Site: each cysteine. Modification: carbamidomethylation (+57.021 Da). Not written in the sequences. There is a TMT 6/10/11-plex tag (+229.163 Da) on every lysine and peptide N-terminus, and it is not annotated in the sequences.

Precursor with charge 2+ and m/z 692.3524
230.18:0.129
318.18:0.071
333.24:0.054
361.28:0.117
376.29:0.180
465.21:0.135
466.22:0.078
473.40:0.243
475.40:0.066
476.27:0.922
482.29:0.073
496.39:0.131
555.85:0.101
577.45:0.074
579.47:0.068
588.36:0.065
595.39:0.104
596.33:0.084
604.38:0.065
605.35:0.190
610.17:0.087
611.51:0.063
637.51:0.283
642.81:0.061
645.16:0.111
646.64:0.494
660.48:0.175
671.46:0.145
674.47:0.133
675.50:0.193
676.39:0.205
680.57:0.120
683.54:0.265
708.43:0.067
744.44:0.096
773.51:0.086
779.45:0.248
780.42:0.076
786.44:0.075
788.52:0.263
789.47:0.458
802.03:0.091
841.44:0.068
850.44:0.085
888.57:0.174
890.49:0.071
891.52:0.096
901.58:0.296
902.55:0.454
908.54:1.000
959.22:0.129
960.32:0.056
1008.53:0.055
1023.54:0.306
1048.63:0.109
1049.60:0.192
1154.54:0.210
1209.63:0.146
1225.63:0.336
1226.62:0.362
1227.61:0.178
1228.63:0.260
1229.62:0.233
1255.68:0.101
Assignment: MDQ[+0.9840]AIIFCR (95%)
Mods: deamidation on Q3
Formula: C57[13C]4H99N14[15N]O17S2
Mass error: +0.9 ppm
Share of listed intensity explained: 46%
Residues whose order the peaks leave open: none
Peak labels:
318.18 → y2-NH3
333.24 → a1
361.28 → b1
465.21 → y3-NH3
476.27 → b2
482.29 → y3
588.36 → b3-NH3
595.39 → y4
605.35 → b3
676.39 → b4
683.54 → precursor-H2O^2+
708.43 → y5
779.45 → y6
780.42 → y6 isotope
789.47 → b5
890.49 → y7-H2O
891.52 → y7-NH3
902.55 → b6
908.54 → y7
1023.54 → y8
1049.60 → b7
1209.63 → b8

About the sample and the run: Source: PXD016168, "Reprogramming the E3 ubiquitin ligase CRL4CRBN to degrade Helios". The sample under study is from Homo sapiens. Sample conditions: run type: fraction series; strain: Jurkat; material: cells; health: T-cell acute lymphoblastic leukemia cell line; time: 4 hours; tmt channels: vehicle (DMSO) x3, ALV1 1 µM, ALV2 1 µM; fraction: 23. Proteolytic enzyme: trypsin. Mass spectrometer Orbitrap Fusion Lumos, fragmentation CID. The fragment scans are low resolution (about ±0.5 m/z).